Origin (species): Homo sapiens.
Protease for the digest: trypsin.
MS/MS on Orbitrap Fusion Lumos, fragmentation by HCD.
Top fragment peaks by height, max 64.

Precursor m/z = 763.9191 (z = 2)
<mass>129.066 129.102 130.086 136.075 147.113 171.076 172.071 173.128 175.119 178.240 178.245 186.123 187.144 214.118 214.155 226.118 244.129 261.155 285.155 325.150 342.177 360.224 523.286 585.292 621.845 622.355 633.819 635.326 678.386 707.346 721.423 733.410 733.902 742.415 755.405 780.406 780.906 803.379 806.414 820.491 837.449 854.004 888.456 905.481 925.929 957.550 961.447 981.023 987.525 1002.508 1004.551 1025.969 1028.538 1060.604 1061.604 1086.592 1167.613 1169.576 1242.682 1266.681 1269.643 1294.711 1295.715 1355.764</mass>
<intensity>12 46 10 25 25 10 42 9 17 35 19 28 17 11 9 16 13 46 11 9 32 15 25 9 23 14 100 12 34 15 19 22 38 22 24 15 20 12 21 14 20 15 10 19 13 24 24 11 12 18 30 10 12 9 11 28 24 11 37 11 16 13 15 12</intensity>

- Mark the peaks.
  147.11: y1; 261.16: y2; 360.22: y3; 523.29: y4; 622.36: y5; 721.42: y6; 820.49: y7; 957.55: y8; 1086.59: y9; 1242.68: y11; 621.85: y11++; 1355.76: y12; 678.39: y12++; 172.07: b1; 285.16: b2; 342.18: b3; 707.35: b6; 806.41: b7; 905.48: b8; 1004.55: b9; 1167.61: b10; 1266.68: b11; 129.10: y1-H2O; 130.09: y1-NH3; 244.13: y2-NH3; 325.15: b3-NH3; 888.46: b8-NH3; 987.53: b9-NH3; 755.41: p-NH3++; 186.12: int(VN-CO); 214.12: int(VN); 136.08: Y immonium

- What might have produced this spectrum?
  * [Carbamyl]-QIGVEHVVVYVNK, probability 85%
* something unlisted, probability 15%

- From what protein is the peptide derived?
  Elongation factor Tu, mitochondrial (TUFM, P49411), residues 173 to 185.